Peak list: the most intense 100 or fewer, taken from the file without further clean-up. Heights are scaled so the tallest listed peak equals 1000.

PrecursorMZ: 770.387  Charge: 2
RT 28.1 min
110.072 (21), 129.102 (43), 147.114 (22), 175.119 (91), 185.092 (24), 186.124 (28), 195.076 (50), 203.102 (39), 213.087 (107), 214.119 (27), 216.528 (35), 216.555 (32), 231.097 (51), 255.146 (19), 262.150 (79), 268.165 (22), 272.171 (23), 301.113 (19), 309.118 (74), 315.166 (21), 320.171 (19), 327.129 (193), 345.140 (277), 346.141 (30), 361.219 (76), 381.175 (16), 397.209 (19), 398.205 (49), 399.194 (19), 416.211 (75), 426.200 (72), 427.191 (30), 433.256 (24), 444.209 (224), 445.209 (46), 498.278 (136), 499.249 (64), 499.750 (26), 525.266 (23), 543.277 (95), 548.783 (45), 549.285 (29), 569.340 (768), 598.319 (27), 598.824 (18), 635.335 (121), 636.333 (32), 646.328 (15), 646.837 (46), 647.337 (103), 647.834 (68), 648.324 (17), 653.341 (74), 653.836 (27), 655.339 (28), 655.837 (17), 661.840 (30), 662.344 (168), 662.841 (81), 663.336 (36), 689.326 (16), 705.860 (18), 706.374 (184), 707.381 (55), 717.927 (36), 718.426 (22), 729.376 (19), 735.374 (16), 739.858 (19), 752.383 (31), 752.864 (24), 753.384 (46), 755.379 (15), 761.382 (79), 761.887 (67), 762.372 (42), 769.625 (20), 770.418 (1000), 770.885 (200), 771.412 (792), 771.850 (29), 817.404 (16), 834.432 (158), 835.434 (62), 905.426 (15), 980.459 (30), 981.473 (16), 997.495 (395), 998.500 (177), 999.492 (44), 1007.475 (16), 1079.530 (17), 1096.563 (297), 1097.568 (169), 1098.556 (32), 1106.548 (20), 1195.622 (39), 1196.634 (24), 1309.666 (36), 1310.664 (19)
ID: [Acetyl]-STNVVYQAHHVSR (0.85) or none of these (0.15)
Mods: acetylation on the N-terminus; Elemental formula: C66H102N22O21; Matched intensity: 48%; Bonds covered: 12 of 12
Fragment annotation: imm(H) (110.072); y1 (175.119); internal-NV-CO (186.124); a2 (203.102); b2-H2O (213.087); internal-NV (214.119); b2 (231.097); y2 (262.150); internal-TNV (315.166); b3-H2O (327.129); b3 (345.140); b3 isotope (346.141); y3 (361.219); a4 (416.211); b4-H2O (426.200); b4 (444.209); b4 isotope (445.209); y4 (498.278); y8 2+ (499.249); y8 2+ isotope (499.750); b5-H2O (525.266); b5 (543.277); y9 2+ (548.783); y9 2+ isotope (549.285); y10 2+ (598.319); y10 2+ isotope (598.824); y5 (635.335); y5 isotope (636.333); y11-H2O 2+ (646.328); y11 2+ (655.339); y11 2+ isotope (655.837); y12 2+ (705.860); y6 (706.374); y6 isotope (707.381); prec-H2O 2+ (761.382); prec-H2O 2+ isotope (761.887); y7-NH3 (817.404); y7 (834.432); y7 isotope (835.434); b8 (905.426); y8-NH3 (980.459); y8 (997.495); y8 isotope (998.500); y9-NH3 (1079.530); y9 (1096.563); y9 isotope (1097.568); y10 (1195.622); y10 isotope (1196.634); y11 (1309.666); y11 isotope (1310.664)

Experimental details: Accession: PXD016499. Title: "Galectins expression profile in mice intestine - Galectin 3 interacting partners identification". The sample was taken from Mus musculus. Sample details: strain: C57BL/6; material: jejunum enterocytes. Enzyme used for proteolysis: trypsin. For these spectra the fragmentation method was HCD.